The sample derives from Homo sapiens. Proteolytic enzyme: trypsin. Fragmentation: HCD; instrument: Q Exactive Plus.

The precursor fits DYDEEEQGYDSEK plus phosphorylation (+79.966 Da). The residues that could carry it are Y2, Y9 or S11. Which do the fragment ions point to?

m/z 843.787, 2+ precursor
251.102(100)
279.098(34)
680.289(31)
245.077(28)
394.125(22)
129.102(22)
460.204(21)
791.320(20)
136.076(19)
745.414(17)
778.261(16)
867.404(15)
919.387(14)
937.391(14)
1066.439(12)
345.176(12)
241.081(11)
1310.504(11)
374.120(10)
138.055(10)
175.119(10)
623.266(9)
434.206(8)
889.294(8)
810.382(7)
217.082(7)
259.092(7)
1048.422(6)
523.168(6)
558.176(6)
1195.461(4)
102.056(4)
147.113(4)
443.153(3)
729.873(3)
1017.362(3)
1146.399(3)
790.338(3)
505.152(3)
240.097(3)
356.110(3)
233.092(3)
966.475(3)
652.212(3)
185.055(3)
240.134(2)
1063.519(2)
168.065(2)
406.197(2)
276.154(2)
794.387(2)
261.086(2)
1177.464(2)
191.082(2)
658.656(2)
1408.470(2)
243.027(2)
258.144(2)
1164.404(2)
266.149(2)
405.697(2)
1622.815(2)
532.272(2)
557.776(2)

The evidence from y3 at 443.153 and y4 at 558.176 fits S11 and not Y9. Take b2 at 279.098, b3 at 394.125 and y6 at 778.261: this evidence fits S11 and not Y2. The position is S11, as in DYDEEEQGYDS[+79.9663]EK.

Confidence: 0.99
Labelled peaks: 147.113 y1, 276.154 y2, 443.153 y3, 558.176 y4, 778.261 y6, 1164.404 y9, 1408.470 y11, 279.098 b2, 394.125 b3, 523.168 b4, 652.212 b5, 129.102 y1-H2O, 258.144 y2-H2O, 345.176 y3-H3PO4, 460.204 y4-H3PO4, 623.266 y5-H3PO4, 680.289 y6-H3PO4, 889.294 y7-NH3, 937.391 y8-H3PO4, 1017.362 y8-H2O, 1066.439 y9-H3PO4, 1146.399 y9-H2O, 1195.461 y10-H3PO4, 1310.504 y11-H3PO4, 261.086 b2-H2O, 505.152 b4-H2O, 251.102 a2, 217.082 int(DE-CO), 241.081 int(EE-H2O), 245.077 int(DE), 259.092 int(EE), 356.110 int(DEE-H2O), 374.120 int(DEE), 102.056 immonium E, 136.076 immonium Y